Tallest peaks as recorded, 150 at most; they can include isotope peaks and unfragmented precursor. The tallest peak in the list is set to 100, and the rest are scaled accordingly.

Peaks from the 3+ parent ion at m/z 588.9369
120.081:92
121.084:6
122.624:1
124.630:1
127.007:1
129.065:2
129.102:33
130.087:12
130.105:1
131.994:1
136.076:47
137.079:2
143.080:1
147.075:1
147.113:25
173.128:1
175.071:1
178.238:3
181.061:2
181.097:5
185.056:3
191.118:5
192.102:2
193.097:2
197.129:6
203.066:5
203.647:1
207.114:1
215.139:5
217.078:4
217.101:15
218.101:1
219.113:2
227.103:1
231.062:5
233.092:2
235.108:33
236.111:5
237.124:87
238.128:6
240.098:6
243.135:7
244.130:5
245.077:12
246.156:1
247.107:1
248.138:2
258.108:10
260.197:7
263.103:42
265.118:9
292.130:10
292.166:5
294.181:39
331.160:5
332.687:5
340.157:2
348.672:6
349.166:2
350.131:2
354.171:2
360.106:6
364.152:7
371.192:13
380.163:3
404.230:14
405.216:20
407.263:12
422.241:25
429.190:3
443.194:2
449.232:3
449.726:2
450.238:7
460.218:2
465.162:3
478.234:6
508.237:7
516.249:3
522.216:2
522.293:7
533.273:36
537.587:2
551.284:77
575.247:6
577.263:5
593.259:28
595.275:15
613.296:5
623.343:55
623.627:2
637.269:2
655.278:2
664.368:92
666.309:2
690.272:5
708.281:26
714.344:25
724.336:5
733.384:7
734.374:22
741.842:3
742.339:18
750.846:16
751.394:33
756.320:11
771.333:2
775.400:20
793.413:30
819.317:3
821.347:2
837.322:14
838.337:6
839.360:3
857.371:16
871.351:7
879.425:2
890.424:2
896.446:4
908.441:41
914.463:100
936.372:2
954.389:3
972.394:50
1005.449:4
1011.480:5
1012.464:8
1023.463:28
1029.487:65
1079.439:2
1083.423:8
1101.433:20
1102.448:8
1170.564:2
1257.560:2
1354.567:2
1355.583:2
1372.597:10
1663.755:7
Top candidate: TYKDSFDDELEQFK, 99%
Calculated mass: 1763.7890 Da | Precursor error: -0.1 ppm | Cleavages seen: 13 of 13 | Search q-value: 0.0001
Assigned peaks: 120.081 (immonium F) | 664.368 (y5+) | 237.124 (a2+) | 551.284 (y4+) | 972.394 (b8+) | 136.076 (immonium Y) | 263.103 (internal FD) | 908.441 (y7+) | 294.181 (y2+) | 533.273 (y4-H2O+) | 235.108 (internal SF) | 129.102 (y1-H2O+) | 793.413 (y6+) | 1023.463 (y8+) | 422.241 (y3+) | 147.113 (y1+) | 714.344 (a6+) | 405.216 (y3-NH3+) | 1101.433 (b9+) | 775.400 (y6-H2O+) | 742.339 (b6+) | 750.846 (y12++) | 857.371 (b7+) | 595.275 (b5+) | 404.230 (y3-H2O+) | 371.192 (internal LEQ) | 130.087 (y1-NH3+) | 245.077 (internal DE) | 1372.597 (y11+) | 258.108 (internal EQ) | 265.118 (b2+) | 1083.423 (b9-H2O+) | 1663.755 (y13+) | 243.135 (internal EL) | 508.237 (b4+) | 121.084 (immonium F isotope) | 238.128 (a2+ isotope) | 360.106 (internal DDE) | 478.234 (internal KDSF) | 240.098 (internal EQ-H2O) | 231.062 (internal DD) | 292.166 (internal YK) | 577.263 (b5-H2O+) | 724.336 (b6-H2O+) | 215.139 (internal EL-CO) | 331.160 (internal KDS) | 244.130 (internal KD) | 236.111 (internal SF isotope) | 332.687 (y5++) | 203.066 (internal DS) | 1005.449 (y8-H2O+) | 185.056 (internal DS-H2O) | 465.162 (internal DSFD) | 954.389 (b8-H2O+) | 741.842 (y12-H2O++) | 839.360 (b7-H2O+) | 429.190 (b7++) | 137.079 (immonium Y isotope) | 890.424 (y7-H2O+) | 1257.560 (y10+) | 1354.567 (y11-H2O+) | 207.114 (internal SF-CO) | 247.107 (b2-H2O+) | 175.071 (internal DS-CO) | 130.105 (y1-H2O+ isotope)

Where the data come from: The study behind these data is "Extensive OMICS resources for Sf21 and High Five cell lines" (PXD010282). The study's record names Spodoptera frugiperda and Trichoplusia ni. Sample details: strain: High Five; material: cells; extract: tryptic peptides, high pH reversed-phase prefractionated; method: MaxQuant Andromeda peak list, HCD FTMS. The digestion used trypsin. Where isotope peaks gave a fragment's charge, it was converted to its singly charged m/z.